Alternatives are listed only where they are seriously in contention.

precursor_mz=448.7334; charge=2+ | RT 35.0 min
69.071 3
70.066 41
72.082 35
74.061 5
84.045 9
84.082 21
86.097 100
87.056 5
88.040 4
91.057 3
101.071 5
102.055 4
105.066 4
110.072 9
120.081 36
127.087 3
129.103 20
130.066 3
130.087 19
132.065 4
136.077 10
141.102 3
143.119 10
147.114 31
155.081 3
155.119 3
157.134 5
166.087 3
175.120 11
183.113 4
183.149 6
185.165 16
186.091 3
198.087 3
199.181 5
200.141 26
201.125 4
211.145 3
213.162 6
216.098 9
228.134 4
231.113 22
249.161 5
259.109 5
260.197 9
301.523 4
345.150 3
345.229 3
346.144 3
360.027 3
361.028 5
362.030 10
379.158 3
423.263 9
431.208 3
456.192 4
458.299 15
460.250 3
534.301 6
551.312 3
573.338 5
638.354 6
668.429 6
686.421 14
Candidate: [Gln->pyro-Glu]-QFSQYIK - 99%
Modifications: cyclisation to pyroglutamate on the N-terminus
Molecular formula: C43H61N9O12
Error: +9.2 ppm
Matched intensity: 50%
Bonds covered: 5 of 6
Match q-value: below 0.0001
From protein: Large ribosomal subunit protein uL18 (RPL5, P46777)
Position in protein: 222-228
Precursor neutral mass: 895.452 Da
Marked peaks: 84.045 [a_1]; 84.082 [K-NH3 immonium]; 86.097 [L/I immonium]; 101.071 [Q immonium]; 120.081 [F immonium]; 129.103 [y_1-H2O]; 130.087 [y_1-NH3]; 136.077 [Y immonium]; 147.114 [y_1]; 198.087 [internal SQ-H2O]; 216.098 [internal SQ]; 231.113 [a_2]; 259.109 [b_2]; 260.197 [y_2]; 346.144 [b_3]; 423.263 [y_3]; 456.192 [b_4-H2O]; 534.301 [y_4-NH3]; 638.354 [y_5]

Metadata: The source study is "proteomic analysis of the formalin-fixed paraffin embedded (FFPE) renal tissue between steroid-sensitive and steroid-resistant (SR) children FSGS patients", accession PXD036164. Organism: Homo sapiens. The sample: material: kidney biopsy, formalin-fixed paraffin-embedded; clinical group: focal segmental glomerulosclerosis (children). The protease used was trypsin. Note that the data were acquired on Q Exactive HF with HCD fragmentation.